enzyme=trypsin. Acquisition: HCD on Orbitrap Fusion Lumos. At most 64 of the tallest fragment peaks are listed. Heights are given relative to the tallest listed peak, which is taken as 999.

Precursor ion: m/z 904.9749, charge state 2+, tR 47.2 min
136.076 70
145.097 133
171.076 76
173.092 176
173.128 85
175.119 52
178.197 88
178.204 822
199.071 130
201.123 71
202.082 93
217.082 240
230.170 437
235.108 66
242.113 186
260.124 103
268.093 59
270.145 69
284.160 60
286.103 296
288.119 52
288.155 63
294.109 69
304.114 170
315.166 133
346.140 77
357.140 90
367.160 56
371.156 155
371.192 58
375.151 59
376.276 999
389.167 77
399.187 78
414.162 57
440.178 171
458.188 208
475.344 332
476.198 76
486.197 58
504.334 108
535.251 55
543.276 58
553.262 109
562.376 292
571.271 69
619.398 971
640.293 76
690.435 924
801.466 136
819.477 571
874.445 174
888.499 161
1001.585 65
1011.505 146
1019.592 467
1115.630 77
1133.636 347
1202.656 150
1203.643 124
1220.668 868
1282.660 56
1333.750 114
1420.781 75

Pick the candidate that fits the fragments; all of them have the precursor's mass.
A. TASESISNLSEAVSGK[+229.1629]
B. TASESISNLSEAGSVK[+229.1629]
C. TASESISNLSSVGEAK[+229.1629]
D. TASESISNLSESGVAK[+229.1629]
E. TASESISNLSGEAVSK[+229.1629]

Answer: B
Count of matched b and y ions: 13 for A, 15 for B, 11 for C, 12 for D and 12 for E.

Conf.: confident, 99%
Ions assigned:
y1 376.276
y2 475.344
y3 562.376
y4 619.398
y5 690.435
y6 819.477
y8 1019.592
y9 1133.636
y10 1220.668
y11 1333.750
y12 1420.781
b2 173.092
b3 260.124
b4 389.167
b5 476.198
y6-H2O 801.466
y7-H2O 888.499
y8-H2O 1001.585
y9-H2O 1115.630
y10-H2O 1202.656
y10-NH3 1203.643
b3-H2O 242.113
b4-H2O 371.156
b5-H2O 458.188
b6-H2O 571.271
a2 145.097
int SI-CO 173.128
int SE-H2O 199.071
int SI 201.123
int SN 202.082
int SE 217.082
int SIS-H2O 270.145
int SES-H2O 286.103
int ASE 288.119
int SIS 288.155
int SES 304.114
int ISN 315.166
int ASES 375.151
cleaved tag 230.170